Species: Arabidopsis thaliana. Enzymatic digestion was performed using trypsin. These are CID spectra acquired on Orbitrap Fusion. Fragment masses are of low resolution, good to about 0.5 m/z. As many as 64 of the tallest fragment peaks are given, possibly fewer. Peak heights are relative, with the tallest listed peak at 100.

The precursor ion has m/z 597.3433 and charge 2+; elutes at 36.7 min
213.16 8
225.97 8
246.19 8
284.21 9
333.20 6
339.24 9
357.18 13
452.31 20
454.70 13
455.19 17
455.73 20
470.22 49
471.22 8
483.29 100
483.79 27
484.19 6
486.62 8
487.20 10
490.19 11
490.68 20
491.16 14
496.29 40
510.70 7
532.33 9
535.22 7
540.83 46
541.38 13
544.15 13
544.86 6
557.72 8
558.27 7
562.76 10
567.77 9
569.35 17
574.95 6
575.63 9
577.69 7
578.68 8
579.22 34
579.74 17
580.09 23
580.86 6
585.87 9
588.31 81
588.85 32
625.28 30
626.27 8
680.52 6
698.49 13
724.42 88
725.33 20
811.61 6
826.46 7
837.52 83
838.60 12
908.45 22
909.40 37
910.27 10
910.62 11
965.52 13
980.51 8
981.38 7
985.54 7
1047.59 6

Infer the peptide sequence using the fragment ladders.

A precursor at m/z 597.3433 with charge 2+ means a neutral mass of 1192.672 Da.

y ladder, starting at 19.018 for water plus a proton, read from the C-terminus:
y2 246.19: +227.17 = tentatively A + R, or K/Q + V, or L/I + N, order unknown
y3 333.20: +87.01 = S
y4 496.29: +163.09 = Y
y5 625.28: +128.99 = E
y6 724.42: +99.14 = V
y7 837.52: +113.10 = L/I
y8 965.52: +128.00 = K/Q
MH+ - last y ion: 228.16 = tentatively D + L/I, or E + V, or M + P, or N + N, order unknown

From the N-terminus, the b series, with one proton (1.007) as its origin:
b? 357.18: +356.17 = a stretch of undetermined residues
b? 470.22: +113.04 = L/I
b? 569.35: +99.13 = V
b? 698.49: +129.14 = E
b? 1047.59: +349.10 = tentatively W + Y, order unknown
Between the last b ion and the whole peptide (MH+ - H2O): 128.08 = K/Q

Across the two ladders, b 1047.59 to the complement of y 246.19: 99.09 = V

From these steps alone: [gap 228.16](K/Q)LVEYSV(K/Q). L is written for L/I.

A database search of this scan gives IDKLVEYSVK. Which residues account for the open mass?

Gap 228.16 -> ID (228.111)
Total: 1192.670 Da calculated, 1192.672 Da from the precursor.

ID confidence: 99%
Fragment matches: 246.19 (y2 +VK), 333.20 (y3 +S), 496.29 (y4 +Y), 625.28 (y5 +E), 724.42 (y6 +V), 837.52 (y7 +L), 965.52 (y8 +K), 483.29 (y8^2), 540.83 (y9^2 +D), 357.18 (b3 +IDK), 470.22 (b4 +L), 569.35 (b5 +V), 698.49 (b6 +E), 1047.59 (b9 +YSV), 339.24 (b3-18), 452.31 (b4-18), 680.52 (b6-18), 588.31 (p-18^2), 471.22 (b4 iso1), 626.27 (y5 iso1), 725.33 (y6 iso1), 838.60 (y7 iso1)